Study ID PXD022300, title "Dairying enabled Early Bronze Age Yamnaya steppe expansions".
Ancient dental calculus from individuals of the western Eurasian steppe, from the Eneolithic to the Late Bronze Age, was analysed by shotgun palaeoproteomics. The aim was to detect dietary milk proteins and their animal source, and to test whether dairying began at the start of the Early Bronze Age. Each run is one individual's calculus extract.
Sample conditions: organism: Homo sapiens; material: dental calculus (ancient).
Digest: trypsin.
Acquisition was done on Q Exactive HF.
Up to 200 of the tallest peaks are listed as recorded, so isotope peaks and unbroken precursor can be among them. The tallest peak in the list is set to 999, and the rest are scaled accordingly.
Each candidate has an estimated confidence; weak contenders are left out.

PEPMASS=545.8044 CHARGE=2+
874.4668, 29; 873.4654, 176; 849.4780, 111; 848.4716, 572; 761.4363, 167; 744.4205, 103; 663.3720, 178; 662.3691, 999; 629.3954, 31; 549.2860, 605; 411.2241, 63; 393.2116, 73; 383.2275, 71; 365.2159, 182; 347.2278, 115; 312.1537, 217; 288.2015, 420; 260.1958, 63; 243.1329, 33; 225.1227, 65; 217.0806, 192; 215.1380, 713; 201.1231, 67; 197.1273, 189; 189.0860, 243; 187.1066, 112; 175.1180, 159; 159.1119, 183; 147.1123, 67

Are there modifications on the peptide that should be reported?
No, nothing to report.

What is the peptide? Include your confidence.
ELSVLSDSLK
Assignment confidence: secure, 99%

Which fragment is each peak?
147.1123 y1; 159.1119 int(SV-CO); 187.1066 int(SV); 201.1231 int(LS); 215.1380 a2; 225.1227 b2-H2O; 243.1329 b2; 260.1958 y2; 312.1537 b3-H2O; 347.2278 y3; 411.2241 b4-H2O; 549.2860 y5; 662.3691 y6; 663.3720 y6 iso1; 761.4363 y7; 848.4716 y8; 849.4780 y8 iso1

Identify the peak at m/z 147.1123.
The signal at m/z 147.1123 corresponds to y1, namely the last residue (K), charge 1+.

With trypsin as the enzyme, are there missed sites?
Zero missed sites.

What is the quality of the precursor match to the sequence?
By calculation the m/z is 545.8032, which means an error of +2.3 ppm.